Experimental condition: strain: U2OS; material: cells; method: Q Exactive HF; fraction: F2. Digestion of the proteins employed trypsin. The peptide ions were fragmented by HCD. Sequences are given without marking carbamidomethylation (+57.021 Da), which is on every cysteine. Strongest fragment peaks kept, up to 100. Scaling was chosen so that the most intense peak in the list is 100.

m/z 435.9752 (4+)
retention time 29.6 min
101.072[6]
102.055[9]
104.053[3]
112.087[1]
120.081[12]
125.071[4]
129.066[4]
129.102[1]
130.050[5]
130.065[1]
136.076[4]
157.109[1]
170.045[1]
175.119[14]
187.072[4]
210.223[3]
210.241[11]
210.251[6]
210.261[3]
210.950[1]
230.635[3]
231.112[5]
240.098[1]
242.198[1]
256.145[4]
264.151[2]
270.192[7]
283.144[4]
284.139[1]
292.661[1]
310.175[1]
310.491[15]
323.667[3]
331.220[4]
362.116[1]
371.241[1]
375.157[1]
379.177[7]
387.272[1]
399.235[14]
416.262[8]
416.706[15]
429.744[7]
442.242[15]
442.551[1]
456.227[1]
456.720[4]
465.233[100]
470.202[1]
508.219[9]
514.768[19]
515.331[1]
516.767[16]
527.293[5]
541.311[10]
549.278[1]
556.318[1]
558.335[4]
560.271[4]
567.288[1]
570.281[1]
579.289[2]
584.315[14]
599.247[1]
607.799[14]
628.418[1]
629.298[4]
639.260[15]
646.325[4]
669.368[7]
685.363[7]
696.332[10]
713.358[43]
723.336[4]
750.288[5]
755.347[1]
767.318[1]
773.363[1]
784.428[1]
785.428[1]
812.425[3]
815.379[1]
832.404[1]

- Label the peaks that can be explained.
  - y1 +R, 175.119
- y2 +R, 331.220
- y3^2 +E, 230.635
- y5 +GE, 646.325
- y5^2, 323.667
- y6 +W, 832.404
- y6^2, 416.706
- y7^2 +P, 465.233
- y7^3, 310.491
- y8^2 +V, 514.768
- y9^2 +E, 579.289
- y10^2 +G, 607.799
- b2 +RL, 270.192
- b3 +E, 399.235
- b4 +Q, 527.293
- b4^2, 264.151
- b5 +G, 584.315
- b5^2, 292.661
- b6 +E, 713.358
- b7 +V, 812.425
- y1-H2O, 157.109
- y5-NH3, 629.298
- y6-NH3, 815.379
- y7-H2O^2, 456.227
- y7-NH3^2, 456.720
- y9-H2O^2, 570.281
- b5-NH3, 567.288
- b6-NH3, 696.332
- a2, 242.198
- a3, 371.241
- a5, 556.318
- a6, 685.363
- a7, 784.428
- GE internal, 187.072
- PW-CO internal, 256.145
- PW internal, 284.139
- PWGE internal, 470.202
- PWGEE internal, 599.247
- PWGEER internal, 755.347
- Q immonium, 101.072
- E immonium, 102.055
- R-NH3 immonium, 112.087

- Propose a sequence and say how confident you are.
  RLEQGEVPWGEERR - 99%

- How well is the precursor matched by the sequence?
  The computed m/z is 435.9749; the error is therefore +0.8 ppm.

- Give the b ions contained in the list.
  b2, b3, b4, b5, b6 and b7.